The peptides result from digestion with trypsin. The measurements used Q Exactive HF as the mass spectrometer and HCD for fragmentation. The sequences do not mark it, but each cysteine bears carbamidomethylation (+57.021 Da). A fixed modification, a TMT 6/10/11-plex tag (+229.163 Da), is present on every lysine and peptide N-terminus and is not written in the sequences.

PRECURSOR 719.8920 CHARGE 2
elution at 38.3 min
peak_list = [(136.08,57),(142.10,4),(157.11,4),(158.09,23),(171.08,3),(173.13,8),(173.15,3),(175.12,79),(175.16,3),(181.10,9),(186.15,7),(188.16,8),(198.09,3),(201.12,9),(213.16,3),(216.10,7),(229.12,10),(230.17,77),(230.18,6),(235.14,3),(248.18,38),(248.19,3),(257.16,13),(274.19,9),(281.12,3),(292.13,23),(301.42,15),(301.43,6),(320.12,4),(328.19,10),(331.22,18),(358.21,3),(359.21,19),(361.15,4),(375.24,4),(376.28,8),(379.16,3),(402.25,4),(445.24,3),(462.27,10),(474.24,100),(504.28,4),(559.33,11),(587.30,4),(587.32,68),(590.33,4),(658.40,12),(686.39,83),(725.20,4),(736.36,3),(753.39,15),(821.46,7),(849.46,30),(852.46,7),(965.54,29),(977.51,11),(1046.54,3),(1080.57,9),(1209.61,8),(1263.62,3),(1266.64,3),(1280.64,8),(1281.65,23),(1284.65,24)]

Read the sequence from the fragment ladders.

Precursor neutral mass is 1437.769 Da (m/z 719.8920, charge state 2+).

y-ion series, C-terminus onward, starting at 19.018 (water plus a proton):
y1 175.12: +156.10 = R
y2 274.19: +99.07 = V
y3 375.24: +101.05 = T
y4 462.27: +87.03 = S
y5 590.33: +128.06 = Q
y6 753.39: +163.06 = Y
y7 852.46: +99.07 = V
y8 965.54: +113.08 = L/I
y9 1080.57: +115.03 = D
From the end of the y ladder to the whole peptide (MH+): 358.21 = E with the terminal +229.16

Stepping through the b ions from the N-terminus, beginning from a proton (1.007):
b1 359.21: +358.20 = E with the terminal +229.16
b2 474.24: +115.03 = D
b3 587.32: +113.08 = L/I
b4 686.39: +99.07 = V
b5 849.46: +163.07 = Y
b6 977.51: +128.05 = Q

The peptide assignment is EDLVYQSTVR, for which the calculated mass is 1437.767 Da. The ladders do not distinguish L from I.

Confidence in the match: 99%
Ions assigned:
ion	m/z
b2	474.24
b4	686.39
y1	175.12
whole tag	230.17
b3	587.32
immonium Y	136.08
b5	849.46
y8	965.54
int YQ	292.13
y1-NH3	158.09
b1	359.21
a1	331.22
y6	753.39
y2-NH3	257.16
a4	658.40
b6	977.51
a3	559.33
int DLV	328.19
y4	462.27
int DL	229.12
y9	1080.57
y2	274.19
int TV	201.12
int TV-CO	173.13
a5	821.46
int QS	216.10
y7	852.46
y5	590.33
y3	375.24
y1-H2O	157.11
int LVYQ	504.28
int YQS-H2O	361.15
int QS-H2O	198.09
y6-NH3	736.36
y4-NH3	445.24
int YQS	379.16
int LV	213.16
b7-H2O	1046.54
y3-NH3	358.21